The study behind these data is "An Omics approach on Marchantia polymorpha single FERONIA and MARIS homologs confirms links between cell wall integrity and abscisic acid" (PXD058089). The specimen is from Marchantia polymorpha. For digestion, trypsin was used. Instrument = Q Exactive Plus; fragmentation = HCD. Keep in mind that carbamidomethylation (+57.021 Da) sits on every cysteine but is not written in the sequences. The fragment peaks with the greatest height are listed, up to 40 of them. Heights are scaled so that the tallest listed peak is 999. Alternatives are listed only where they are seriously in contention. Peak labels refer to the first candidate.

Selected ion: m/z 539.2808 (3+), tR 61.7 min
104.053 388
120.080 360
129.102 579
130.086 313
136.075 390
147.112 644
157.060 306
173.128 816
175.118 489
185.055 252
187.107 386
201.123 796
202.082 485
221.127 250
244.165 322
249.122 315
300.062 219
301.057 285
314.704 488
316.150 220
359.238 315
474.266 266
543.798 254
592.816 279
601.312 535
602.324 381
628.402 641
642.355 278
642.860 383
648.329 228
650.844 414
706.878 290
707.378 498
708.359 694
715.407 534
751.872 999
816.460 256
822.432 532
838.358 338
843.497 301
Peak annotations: 173.128 (a2), 175.118 (y1), 201.123 (b2), 316.150 (b3), 359.238 (y3), 474.266 (y4), 543.798 (y9++), 601.312 (y10++), 602.324 (y5), 650.844 (y11++), 708.359 (y12++), 715.407 (y6), 751.872 (y13++), 843.497 (y7)
Putative IDs:
#1 LSDVDDQKLQDALR (99%)
Mods: none
Molecular formula: C67H114N20O26
Calculated mass: 1614.8213 Da
Precursor error: -0.5 ppm
Explained intensity: 42%
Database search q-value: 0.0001
Measured neutral mass: 1614.821 Da